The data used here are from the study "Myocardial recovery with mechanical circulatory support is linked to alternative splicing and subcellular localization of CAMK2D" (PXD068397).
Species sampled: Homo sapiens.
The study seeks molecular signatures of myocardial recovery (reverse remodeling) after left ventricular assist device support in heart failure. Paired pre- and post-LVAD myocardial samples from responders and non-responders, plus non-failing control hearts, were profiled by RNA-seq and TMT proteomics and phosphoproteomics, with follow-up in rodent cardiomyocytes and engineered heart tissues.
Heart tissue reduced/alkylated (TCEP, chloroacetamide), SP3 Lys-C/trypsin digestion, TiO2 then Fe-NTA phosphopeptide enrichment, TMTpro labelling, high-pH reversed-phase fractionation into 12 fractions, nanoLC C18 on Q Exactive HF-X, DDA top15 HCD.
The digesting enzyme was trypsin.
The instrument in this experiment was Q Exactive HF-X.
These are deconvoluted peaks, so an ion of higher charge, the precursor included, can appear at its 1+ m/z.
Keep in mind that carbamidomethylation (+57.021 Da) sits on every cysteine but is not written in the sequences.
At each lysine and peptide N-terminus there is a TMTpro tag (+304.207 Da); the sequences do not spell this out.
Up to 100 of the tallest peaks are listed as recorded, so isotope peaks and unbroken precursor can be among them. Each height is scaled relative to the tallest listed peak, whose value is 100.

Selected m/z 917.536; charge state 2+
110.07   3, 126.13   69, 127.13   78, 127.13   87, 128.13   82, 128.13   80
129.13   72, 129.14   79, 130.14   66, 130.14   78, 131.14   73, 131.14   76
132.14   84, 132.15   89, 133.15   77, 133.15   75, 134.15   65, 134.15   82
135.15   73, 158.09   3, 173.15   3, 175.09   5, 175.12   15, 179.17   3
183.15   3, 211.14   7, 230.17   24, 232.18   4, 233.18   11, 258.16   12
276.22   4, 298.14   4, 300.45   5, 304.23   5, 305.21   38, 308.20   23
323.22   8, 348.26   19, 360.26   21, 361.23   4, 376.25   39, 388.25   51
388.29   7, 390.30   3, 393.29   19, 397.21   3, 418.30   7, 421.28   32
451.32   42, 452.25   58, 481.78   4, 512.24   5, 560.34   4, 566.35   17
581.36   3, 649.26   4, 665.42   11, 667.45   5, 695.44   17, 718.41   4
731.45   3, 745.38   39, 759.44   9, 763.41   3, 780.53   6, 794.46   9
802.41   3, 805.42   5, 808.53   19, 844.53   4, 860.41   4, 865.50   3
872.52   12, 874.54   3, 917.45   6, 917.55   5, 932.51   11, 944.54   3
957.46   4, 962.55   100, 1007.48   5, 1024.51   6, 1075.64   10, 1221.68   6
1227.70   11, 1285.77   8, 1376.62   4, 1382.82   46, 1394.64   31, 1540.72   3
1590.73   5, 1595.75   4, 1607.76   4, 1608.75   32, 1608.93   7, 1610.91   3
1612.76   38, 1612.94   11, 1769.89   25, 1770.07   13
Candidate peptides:
  M[Oxidation]PPLIPAEVDK: 99%
Modifications: oxidation on M1 | Theoretical neutral mass: 1833.0567 Da | Matched intensity: 76% | Cleavages seen: 9 of 10 | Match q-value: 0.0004 | Protein: Microtubule-actin cross-linking factor 1, isoforms 6/7 (MACF1, O94854) | Observed mass: 1833.057 Da | Order not fixed by the main ion series: P3-L4
Assigned peaks: 962.55 [y6], 132.15 [tag reporter], 127.13 [tag reporter], 132.14 [tag reporter], 128.13 [tag reporter], 134.15 [tag reporter], 128.13 [tag reporter], 129.14 [tag reporter], 130.14 [tag reporter], 127.13 [tag reporter], 133.15 [tag reporter], 131.14 [tag reporter], 133.15 [tag reporter], 135.15 [tag reporter], 131.14 [tag reporter], 129.13 [tag reporter], 126.13 [tag reporter], 130.14 [tag reporter], 134.15 [tag reporter], 452.25 [b1], 1382.82 [y10], 451.32 [y1], 305.21 [tag ion], 421.28 [internal PPLI], 308.20 [internal PPL], 808.53 [b5-CH4SO], 695.44 [b4-CH4SO], 566.35 [y2], 872.52 [b5], 665.42 [y3], 1075.64 [y7], 759.44 [b4], 794.46 [y4], 1285.77 [y9], 512.24 [internal PAEVD], 481.78 [y6²⁺], 298.14 [internal PAE], 844.53 [a5], 865.50 [y5], 731.45 [a4], 944.54 [y6-H2O], 397.21 [internal PAEV]